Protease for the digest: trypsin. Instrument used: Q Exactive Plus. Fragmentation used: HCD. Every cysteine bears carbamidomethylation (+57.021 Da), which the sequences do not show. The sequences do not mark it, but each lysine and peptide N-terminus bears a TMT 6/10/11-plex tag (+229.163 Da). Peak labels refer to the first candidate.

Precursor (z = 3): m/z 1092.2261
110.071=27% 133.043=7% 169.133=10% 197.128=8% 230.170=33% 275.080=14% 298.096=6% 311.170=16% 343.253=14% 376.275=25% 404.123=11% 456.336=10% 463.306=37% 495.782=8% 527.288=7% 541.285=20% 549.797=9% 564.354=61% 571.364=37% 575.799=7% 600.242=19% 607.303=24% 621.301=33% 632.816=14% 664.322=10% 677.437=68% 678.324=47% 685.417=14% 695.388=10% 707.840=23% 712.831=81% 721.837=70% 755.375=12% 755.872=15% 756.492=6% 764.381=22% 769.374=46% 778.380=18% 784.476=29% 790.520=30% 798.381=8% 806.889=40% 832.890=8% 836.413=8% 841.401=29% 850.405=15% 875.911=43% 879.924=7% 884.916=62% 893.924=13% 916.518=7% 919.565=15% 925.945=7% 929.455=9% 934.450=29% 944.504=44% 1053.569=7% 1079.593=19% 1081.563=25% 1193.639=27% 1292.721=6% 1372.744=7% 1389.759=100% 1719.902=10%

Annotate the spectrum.
mz,ion
110.071,imm H
133.043,imm C(cam)
169.133,internal-VP-CO
197.128,internal-VP
230.170,whole tag
275.080,internal-CN
298.096,internal-CH
311.170,internal-PVN
343.253,b1
376.275,y1
404.123,internal-NCE
456.336,b2
463.306,y2
541.285,b7^2
564.354,y3
571.364,b3
600.242,internal-PVNCE
621.301,b8^2
677.437,y4
678.324,b9^2
695.388,y10^2
712.831,b10-H2O^2
721.837,b10^2
769.374,b11-H2O^2
778.380,b11^2
784.476,b5
790.520,y5
798.381,b12-NH3^2
806.889,b12^2
841.401,b13-H2O^2
850.405,b13^2
884.916,b14-H2O^2
893.924,b14^2
919.565,y6
934.450,b15-H2O^2
944.504,b6
1053.569,a7
1079.593,y7
1081.563,b7
1193.639,y8
1389.759,y10
1719.902,y14

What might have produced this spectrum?
LIDNVCHCNSIGSSVPVNCEILTSK, probability 99%

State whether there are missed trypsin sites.
Zero.

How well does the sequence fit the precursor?
+0.1 ppm, based on a calculated m/z of 1092.2260.